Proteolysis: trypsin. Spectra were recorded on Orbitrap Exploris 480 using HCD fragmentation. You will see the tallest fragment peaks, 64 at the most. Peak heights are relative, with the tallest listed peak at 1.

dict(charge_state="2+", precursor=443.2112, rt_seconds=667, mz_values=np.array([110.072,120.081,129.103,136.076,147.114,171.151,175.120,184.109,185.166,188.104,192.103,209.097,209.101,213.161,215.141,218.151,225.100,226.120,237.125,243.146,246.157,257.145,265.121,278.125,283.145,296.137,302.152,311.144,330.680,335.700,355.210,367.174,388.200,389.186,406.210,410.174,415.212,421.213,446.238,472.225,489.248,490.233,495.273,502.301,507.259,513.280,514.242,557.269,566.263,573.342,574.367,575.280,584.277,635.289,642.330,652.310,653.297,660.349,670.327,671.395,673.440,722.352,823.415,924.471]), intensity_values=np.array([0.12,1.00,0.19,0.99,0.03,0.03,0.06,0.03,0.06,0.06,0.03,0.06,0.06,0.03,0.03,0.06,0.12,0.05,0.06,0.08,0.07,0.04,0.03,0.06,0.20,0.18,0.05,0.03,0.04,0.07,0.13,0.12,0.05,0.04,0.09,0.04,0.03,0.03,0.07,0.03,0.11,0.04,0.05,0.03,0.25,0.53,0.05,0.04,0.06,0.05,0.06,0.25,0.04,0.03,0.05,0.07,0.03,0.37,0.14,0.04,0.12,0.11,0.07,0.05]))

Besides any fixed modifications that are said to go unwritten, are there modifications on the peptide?
None to report.

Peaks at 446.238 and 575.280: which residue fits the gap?
The separation is 129.042, consistent with glutamate (E) at residue mass 129.043.

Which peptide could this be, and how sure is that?
YFEAEAR 0.99

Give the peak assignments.
mz,ion
175.120,y1
246.157,y2
446.238,y4
575.280,y5
722.352,y6
311.144,b2
557.269,y5-H2O
283.145,a2
120.081,immonium F
136.076,immonium Y
Probable second peptide in the scan: NKYTYFASHAK (3+, m/z 443.89): y1 147.114, y2 218.151, b2 243.146, y3 355.210, b3 406.210, b4 507.259, y5 513.280, y6 660.349, b5 670.327, y7 823.415